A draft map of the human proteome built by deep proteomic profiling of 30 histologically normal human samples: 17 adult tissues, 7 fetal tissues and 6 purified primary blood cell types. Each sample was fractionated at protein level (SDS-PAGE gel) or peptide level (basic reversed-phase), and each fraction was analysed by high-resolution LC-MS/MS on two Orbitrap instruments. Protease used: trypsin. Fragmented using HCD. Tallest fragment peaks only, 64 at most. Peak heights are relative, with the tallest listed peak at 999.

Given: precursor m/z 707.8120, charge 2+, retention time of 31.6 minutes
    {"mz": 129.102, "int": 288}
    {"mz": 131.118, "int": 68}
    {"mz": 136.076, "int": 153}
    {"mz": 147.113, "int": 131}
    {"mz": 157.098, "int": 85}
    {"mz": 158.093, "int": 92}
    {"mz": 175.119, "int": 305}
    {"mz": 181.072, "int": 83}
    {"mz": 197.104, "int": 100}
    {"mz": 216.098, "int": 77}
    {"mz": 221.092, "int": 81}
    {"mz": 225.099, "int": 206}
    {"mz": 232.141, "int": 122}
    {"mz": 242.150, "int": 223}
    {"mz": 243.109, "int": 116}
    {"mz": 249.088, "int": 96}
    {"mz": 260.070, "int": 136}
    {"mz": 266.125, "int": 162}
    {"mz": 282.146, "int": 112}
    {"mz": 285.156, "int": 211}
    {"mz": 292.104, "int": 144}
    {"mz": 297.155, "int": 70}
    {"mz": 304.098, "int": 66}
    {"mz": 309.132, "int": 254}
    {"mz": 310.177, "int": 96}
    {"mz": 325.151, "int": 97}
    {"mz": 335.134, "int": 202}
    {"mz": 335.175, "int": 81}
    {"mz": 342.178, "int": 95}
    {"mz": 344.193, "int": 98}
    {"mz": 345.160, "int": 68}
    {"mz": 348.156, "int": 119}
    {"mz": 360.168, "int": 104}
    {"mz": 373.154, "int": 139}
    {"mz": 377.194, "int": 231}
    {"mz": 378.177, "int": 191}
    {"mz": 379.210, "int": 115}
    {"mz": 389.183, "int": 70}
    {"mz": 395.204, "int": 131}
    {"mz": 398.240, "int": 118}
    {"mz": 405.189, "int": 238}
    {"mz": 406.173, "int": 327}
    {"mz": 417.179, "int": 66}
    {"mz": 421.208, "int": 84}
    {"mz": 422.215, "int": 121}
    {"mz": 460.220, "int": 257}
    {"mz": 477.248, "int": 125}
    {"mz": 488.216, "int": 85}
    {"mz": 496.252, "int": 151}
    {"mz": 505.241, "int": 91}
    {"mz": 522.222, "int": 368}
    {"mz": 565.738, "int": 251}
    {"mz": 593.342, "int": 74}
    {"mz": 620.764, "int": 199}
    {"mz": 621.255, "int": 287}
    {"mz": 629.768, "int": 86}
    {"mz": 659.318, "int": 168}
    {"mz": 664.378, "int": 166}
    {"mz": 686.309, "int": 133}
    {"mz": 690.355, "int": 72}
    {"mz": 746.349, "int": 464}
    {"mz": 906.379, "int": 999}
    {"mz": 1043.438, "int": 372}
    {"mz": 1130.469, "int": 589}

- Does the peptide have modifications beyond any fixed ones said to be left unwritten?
  Yes. On the peptide: carbamylation on the N-terminus and carbamidomethylation on C5.

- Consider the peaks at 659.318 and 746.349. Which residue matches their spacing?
  Between the peaks lies a gap of 87.031, matching serine (S), for which the residue mass is 87.032.

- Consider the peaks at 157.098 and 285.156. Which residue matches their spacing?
  Observed 128.058, residue mass 128.059, matched to glutamine (Q).

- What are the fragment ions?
  * 129.10 = a1
* 136.08 = imm. Y
* 157.10 = b1
* 158.09 = y1-NH3
* 175.12 = y1
* 197.10 = int SH-CO
* 216.10 = int QS
* 221.09 = int YG
* 225.10 = int SH
* 232.14 = y2
* 285.16 = b2
* 344.19 = a3
* 377.19 = y3-H2O
* 378.18 = y3-NH3
* 395.20 = y3
* 496.25 = y4
* 522.22 = y8++
* 565.74 = y9++
* 620.76 = b10++
* 621.26 = y10-NH3++
* 629.77 = y10++
* 659.32 = y5
* 746.35 = y6
* 906.38 = y7
* 1043.44 = y8
* 1130.47 = y9

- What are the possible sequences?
  (carb)-IQSHC(cam)SYTYGR
Confidence in the match: 0.99
Competing matches: n/a

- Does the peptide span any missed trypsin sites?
  It has none.

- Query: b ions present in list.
  b1, b2 and b10.

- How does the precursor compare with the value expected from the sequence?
  theoretical_mz=707.8121; error=-0.1 ppm.

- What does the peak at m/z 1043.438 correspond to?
  Assignment for m/z 1043.438: y8, i.e. the last 8 residues (HCSYTYGR), charge 1+.